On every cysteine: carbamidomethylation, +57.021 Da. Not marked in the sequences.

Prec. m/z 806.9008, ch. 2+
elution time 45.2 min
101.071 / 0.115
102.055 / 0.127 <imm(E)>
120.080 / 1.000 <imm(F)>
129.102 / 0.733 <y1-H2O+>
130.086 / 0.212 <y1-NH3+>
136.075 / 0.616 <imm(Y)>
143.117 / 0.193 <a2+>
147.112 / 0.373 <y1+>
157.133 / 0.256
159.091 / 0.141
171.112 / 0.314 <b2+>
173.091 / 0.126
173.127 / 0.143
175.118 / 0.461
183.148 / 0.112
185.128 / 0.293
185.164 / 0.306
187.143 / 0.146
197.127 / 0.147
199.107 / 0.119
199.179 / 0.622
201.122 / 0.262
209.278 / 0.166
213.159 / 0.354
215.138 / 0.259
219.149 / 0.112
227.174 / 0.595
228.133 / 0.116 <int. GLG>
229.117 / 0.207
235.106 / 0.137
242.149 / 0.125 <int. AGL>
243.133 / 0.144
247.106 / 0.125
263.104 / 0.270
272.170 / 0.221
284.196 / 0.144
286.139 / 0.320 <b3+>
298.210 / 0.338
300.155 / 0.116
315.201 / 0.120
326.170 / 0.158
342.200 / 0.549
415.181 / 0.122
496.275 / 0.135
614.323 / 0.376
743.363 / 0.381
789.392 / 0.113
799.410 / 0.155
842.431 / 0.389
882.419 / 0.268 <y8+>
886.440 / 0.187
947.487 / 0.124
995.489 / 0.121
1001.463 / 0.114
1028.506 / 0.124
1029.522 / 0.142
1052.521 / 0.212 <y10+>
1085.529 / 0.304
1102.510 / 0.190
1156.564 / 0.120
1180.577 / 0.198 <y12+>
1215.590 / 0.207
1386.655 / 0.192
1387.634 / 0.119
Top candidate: LGDFGAGLGYGQ[Deamidated]SELK - fair, 75%; something unlisted - speculative, 25%
Precursor neutral mass: 1611.787 Da

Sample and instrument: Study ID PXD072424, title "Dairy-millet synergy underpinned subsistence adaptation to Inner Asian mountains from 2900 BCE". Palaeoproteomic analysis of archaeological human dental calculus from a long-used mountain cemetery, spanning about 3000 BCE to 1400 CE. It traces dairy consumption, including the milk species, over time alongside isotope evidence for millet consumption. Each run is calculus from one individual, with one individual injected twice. Sample conditions: organism: Homo sapiens; material: dental calculus; extract: EDTA demineralization, FASP tryptic digest. Enzyme used for proteolysis: trypsin. Note that the instrument was Q Exactive HF.